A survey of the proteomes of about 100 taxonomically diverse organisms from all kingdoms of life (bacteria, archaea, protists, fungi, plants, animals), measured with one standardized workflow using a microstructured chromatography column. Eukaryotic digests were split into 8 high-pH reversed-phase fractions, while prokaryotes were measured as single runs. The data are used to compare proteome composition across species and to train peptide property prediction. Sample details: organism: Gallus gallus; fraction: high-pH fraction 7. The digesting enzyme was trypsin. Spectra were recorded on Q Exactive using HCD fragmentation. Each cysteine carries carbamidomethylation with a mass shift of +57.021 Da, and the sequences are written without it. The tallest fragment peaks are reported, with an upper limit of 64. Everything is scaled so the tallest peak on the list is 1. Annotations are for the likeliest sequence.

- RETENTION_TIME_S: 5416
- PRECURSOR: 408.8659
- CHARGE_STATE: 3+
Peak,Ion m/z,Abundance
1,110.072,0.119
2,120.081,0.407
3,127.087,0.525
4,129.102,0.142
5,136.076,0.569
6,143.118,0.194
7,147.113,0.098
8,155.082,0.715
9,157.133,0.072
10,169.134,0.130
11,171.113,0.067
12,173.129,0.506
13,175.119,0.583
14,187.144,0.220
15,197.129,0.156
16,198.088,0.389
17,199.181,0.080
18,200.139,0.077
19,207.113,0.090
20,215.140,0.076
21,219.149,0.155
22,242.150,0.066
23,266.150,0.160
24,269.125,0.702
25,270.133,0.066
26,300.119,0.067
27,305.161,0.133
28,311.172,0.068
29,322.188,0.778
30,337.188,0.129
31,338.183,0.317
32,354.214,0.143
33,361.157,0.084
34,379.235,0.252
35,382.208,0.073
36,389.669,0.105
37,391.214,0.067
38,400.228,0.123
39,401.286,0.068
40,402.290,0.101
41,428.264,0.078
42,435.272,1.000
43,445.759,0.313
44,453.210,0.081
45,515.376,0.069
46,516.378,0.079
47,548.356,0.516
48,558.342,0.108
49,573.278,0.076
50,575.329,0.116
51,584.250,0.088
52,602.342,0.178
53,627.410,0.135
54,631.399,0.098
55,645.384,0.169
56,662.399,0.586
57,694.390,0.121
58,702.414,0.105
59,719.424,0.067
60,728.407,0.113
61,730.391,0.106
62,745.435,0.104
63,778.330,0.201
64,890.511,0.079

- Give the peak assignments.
  175.119 y1; 136.076 imm(Y); 173.129 a2; 120.081 imm(F); 338.183 y2; 778.330 y6; 110.072 imm(H); 389.669 y6^2+; 584.250 y4; 361.157 y5^2+; 453.210 y3

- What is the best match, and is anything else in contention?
    SLFVGHMDYR	99%